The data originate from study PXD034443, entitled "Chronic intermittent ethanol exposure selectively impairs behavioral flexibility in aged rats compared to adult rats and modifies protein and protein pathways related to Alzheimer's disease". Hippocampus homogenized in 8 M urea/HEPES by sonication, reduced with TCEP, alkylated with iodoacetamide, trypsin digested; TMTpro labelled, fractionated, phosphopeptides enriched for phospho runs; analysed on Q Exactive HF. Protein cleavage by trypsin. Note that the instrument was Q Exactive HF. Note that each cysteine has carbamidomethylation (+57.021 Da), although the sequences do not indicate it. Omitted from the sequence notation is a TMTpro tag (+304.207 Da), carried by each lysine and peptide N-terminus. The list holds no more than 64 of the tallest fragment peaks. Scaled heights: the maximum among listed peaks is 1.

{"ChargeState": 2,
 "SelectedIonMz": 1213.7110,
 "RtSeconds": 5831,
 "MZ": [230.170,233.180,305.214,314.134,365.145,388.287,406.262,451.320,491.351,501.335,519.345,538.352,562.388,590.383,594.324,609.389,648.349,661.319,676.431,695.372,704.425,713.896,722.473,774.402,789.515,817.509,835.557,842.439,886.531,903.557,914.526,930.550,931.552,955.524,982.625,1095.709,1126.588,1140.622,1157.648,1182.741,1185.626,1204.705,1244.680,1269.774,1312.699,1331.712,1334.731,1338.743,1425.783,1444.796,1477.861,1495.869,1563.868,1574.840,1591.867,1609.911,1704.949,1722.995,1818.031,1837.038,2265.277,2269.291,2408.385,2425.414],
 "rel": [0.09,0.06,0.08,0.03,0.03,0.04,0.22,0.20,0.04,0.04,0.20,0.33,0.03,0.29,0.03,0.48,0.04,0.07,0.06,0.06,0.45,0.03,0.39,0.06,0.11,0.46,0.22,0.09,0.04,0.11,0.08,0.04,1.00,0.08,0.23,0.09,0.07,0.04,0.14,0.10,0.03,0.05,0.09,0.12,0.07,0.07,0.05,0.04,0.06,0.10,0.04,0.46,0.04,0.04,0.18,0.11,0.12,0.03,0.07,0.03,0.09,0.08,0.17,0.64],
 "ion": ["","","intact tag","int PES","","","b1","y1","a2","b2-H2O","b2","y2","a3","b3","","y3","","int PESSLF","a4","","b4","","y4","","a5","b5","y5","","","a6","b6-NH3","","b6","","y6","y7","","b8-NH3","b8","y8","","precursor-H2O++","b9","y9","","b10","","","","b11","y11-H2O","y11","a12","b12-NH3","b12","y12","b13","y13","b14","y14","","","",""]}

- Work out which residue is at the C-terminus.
  Lysine (K)

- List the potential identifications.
  TLANLNPESSLFIIASK (confident)